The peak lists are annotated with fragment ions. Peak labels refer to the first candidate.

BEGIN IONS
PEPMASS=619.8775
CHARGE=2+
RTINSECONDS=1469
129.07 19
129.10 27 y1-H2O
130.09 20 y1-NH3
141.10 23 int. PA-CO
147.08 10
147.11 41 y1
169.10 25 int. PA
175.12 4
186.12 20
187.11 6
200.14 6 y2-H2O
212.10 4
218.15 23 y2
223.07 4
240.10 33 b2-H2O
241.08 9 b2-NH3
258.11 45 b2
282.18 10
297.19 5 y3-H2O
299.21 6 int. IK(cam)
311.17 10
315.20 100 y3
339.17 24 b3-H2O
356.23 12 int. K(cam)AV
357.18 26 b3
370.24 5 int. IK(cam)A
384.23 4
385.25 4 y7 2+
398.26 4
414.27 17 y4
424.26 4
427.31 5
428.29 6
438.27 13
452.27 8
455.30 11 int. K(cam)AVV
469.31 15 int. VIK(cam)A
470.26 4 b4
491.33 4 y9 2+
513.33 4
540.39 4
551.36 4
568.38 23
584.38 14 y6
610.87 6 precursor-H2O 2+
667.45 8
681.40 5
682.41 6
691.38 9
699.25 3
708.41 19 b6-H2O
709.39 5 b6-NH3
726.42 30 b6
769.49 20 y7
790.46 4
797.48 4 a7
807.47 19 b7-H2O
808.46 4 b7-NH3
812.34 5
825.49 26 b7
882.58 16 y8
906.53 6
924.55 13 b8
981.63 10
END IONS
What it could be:
1. EQVIK(cam)AVVPAK | 90%
PTMs: carbamidomethylation on K5 | Elemental formula: C56H99N15O16 | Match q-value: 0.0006 | Protein match: S-adenosylmethionine synthase isoform type-1 (Mat1a, Q91X83) | Residues: 225-235 | Protein's organism: Mus musculus | Neutral mass: 1237.740 Da | Order taken from the database: E1-Q2

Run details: The sample derives from Mus musculus. Recorded for this sample: material: liver; extract: carbamyl-lysine peptide immunoenrichment. Proteolytic enzyme: trypsin. Instrument = Orbitrap Fusion Lumos; fragmentation = HCD.